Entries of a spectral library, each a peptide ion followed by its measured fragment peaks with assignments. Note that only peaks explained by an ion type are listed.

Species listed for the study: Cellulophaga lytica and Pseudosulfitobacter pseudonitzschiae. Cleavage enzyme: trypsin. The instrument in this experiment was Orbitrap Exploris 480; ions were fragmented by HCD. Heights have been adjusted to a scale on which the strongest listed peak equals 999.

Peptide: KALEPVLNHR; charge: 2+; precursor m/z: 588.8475
110.071 <150> "immonium H"
112.087 <72> "immonium R-NH3"
157.109 <86> "y1-H2O"
158.092 <110> "y1-NH3"
175.119 <630> "y1"
200.139 <186> "b2"
313.223 <71> "b3"
368.220 <128> "y6++"
424.258 <194> "b4-H2O"
442.270 <262> "b4"
735.426 <999> "y6"
864.470 <278> "y7"
977.551 <255> "y8"
1048.586 <276> "y9"
Reliability: 99%

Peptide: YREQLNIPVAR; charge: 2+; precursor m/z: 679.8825
136.076 <356> "immonium Y"
169.133 <372> "internal PV-CO"
175.119 <999> "y1"
197.129 <132> "internal PV"
229.132 <212> "y2-NH3"
303.145 <531> "b2-NH3"
320.171 <186> "b2"
425.252 <470> "y4-NH3"
432.189 <133> "b3-NH3"
442.278 <713> "y4"
449.214 <226> "b3"
459.253 <113> "b7++"
555.369 <190> "y5"
559.267 <132> "b4-H2O"
560.252 <153> "b4-NH3"
589.835 <164> "y10-NH3++"
598.346 <116> "y10++"
669.407 <395> "y6"
670.877 <288> "precursor-H2O++"
671.370 <625> "precursor-NH3++"
782.496 <284> "y7"
804.400 <404> "b6"
889.488 <405> "a7"
900.454 <139> "b7-NH3"
910.552 <333> "y8"
917.487 <862> "b7"
1039.593 <904> "y9"
1113.596 <317> "b9"
1156.655 <264> "a10"
1184.641 <679> "b10"
Reliability: 99%

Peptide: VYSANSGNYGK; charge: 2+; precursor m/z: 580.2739
129.102 <210> "y1-H2O"
131.081 <46> "internal SA-CO"
136.076 <727> "immonium Y"
147.113 <66> "y1"
159.076 <65> "internal SA"
186.088 <62> "internal AN"
204.134 <63> "y2"
235.144 <718> "a2"
263.139 <220> "b2"
332.163 <53> "b3-H2O"
350.170 <52> "b3"
367.201 <80> "y3"
481.236 <49> "y4"
521.734 <47> "y10-H2O++"
538.265 <150> "y5"
625.296 <216> "y6"
722.308 <50> "y7-NH3"
739.333 <227> "y7"
810.378 <232> "y8"
879.395 <40> "y9-H2O"
880.377 <99> "y9-NH3"
897.407 <999> "y9"
1060.475 <176> "y10"
Reliability: 99%

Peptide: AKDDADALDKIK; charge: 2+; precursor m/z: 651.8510
129.102 <999> "y1-H2O"
130.087 <77> "y1-NH3"
147.113 <220> "y1"
200.140 <193> "b2"
244.131 <101> "internal KD"
260.197 <105> "y2"
315.167 <90> "b3"
388.290 <105> "y3"
430.195 <100> "b4"
501.232 <43> "b5"
503.319 <71> "y4"
552.285 <63> "y10++"
607.820 <41> "y11-NH3++"
687.296 <50> "b7"
687.442 <149> "y6"
800.383 <69> "b8"
802.465 <145> "y7"
873.504 <170> "y8"
915.412 <137> "b9"
988.532 <199> "y9"
1043.497 <82> "b10"
1085.549 <56> "y10-H2O"
1103.557 <657> "y10"
1138.571 <41> "b11-H2O"
1156.578 <97> "b11"
Reliability: 99%

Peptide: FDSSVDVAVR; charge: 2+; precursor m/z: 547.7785
120.081 <999> "immonium F"
147.077 <29> "internal SS-CO"
175.071 <36> "internal SS"
175.119 <110> "y1"
187.108 <63> "internal SV"
235.108 <380> "a2"
263.103 <393> "b2"
274.186 <27> "y2"
332.125 <48> "b3-H2O"
345.225 <124> "y3"
350.133 <65> "b3"
389.164 <26> "internal DSSV"
419.159 <53> "b4-H2O"
444.293 <256> "y4"
542.299 <23> "y5-NH3"
559.321 <541> "y5"
658.389 <340> "y6"
745.420 <307> "y7"
814.440 <43> "y8-H2O"
832.453 <986> "y8"
929.474 <88> "y9-H2O"
947.480 <398> "y9"
Reliability: 99%

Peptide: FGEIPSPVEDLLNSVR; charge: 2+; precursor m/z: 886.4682
120.081 <165> "immonium F"
205.097 <181> "b2"
243.135 <52> "internal EI"
306.148 <66> "a3"
334.139 <759> "b3"
419.230 <126> "a4"
447.223 <68> "b4"
571.315 <310> "y10++"
663.356 <179> "y12++"
701.423 <64> "y6"
816.452 <51> "y7"
945.504 <75> "y8"
1141.626 <212> "y10"
1228.668 <136> "y11"
1325.710 <999> "y12"
1438.783 <54> "y13"
Reliability: 99%